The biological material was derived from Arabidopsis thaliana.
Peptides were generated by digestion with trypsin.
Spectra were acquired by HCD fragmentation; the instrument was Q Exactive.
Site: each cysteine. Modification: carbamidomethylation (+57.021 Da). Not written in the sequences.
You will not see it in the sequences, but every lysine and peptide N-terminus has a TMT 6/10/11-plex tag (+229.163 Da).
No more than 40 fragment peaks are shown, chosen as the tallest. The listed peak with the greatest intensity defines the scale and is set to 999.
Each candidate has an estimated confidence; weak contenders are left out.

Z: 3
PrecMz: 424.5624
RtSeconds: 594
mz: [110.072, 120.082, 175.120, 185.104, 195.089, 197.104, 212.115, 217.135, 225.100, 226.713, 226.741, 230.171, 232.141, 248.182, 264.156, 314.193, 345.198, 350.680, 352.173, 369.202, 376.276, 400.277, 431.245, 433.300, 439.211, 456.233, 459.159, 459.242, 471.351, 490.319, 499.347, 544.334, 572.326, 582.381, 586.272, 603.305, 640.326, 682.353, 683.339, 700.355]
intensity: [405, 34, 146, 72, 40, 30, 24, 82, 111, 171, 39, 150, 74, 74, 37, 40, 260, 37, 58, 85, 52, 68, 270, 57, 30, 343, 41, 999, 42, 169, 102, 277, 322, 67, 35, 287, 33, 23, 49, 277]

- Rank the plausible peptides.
  DNIPFSHGR
Conf.: 90%
Other contenders: none

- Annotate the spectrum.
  {"Imm-H": 110.072, "Imm-F": 120.082, "y1": 175.120, "y3++": 185.104, "HG internal": 195.089, "SH-CO internal": 197.104, "SH internal": 225.100, "cleaved tag": 230.171, "y2": 232.141, "b1": 345.198, "y6++": 350.680, "y3-NH3": 352.173, "y3": 369.202, "a2": 431.245, "y4-NH3": 439.211, "y4": 456.233, "b2": 459.242, "a3": 544.334, "b3": 572.326, "y5-NH3": 586.272, "y5": 603.305, "y6": 700.355}

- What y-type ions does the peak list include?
  y1, y2, y3, y4, y5 and y6.

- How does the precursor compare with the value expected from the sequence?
  Compared with the calculated m/z (424.5613), the error amounts to +2.5 ppm.

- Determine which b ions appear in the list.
  b1, b2 and b3.

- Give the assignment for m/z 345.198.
  The peak at m/z 345.198 comes from b1, that is, the first residue (D), charge 1+.